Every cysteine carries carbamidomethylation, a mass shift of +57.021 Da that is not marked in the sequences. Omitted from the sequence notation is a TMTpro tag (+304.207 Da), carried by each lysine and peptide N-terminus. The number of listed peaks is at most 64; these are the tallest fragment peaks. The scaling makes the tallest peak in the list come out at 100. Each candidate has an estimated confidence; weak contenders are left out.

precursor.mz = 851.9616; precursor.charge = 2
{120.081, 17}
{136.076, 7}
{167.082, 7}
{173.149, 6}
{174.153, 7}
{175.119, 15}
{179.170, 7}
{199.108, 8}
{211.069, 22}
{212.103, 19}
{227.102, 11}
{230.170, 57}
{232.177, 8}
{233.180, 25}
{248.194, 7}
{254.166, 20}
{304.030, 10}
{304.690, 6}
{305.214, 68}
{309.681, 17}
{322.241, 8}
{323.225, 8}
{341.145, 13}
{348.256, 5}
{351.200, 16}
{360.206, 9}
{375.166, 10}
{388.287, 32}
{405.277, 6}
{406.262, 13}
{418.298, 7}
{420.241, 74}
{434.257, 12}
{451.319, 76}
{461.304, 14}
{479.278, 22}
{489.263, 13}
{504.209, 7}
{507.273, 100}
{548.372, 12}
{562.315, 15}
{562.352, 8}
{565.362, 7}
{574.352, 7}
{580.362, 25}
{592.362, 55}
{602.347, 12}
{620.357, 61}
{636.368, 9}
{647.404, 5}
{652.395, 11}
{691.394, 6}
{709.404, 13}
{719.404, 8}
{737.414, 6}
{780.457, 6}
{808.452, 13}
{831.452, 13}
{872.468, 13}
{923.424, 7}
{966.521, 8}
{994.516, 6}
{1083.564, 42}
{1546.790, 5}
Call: DSLPNYEEK (99%)
Elemental formula: C63[13C]14H121N13[15N]4O25
Calculated mass: 1701.9071 Da
Mass error: +0.9 ppm
Matched intensity: 57%
Bonds covered: 7 of 8
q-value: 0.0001
Order taken from the database: P4-N5
Ions assigned: {"136.076": "immonium Y", "212.103": "int(PN)", "305.214": "cleaved tag", "375.166": "int(PNY)", "420.241": "b1", "451.319": "y1", "479.278": "a2", "489.263": "b2-H2O", "504.209": "int(PNYE)", "507.273": "b2", "562.352": "y2-H2O", "580.362": "y2", "592.362": "a3", "602.347": "b3-H2O", "620.357": "b3", "691.394": "y3-H2O", "709.404": "y3", "831.452": "b5", "872.468": "y4", "966.521": "a6", "994.516": "b6", "1083.564": "y6"}

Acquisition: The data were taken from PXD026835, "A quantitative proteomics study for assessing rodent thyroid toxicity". In terms of species, the sample is from Rattus norvegicus. Sample details: strain: Wistar (RjHan:WI), male; material: liver; fraction: 2. The digesting enzyme was trypsin. Peptides were fragmented with HCD and the spectra were recorded on Q Exactive HF.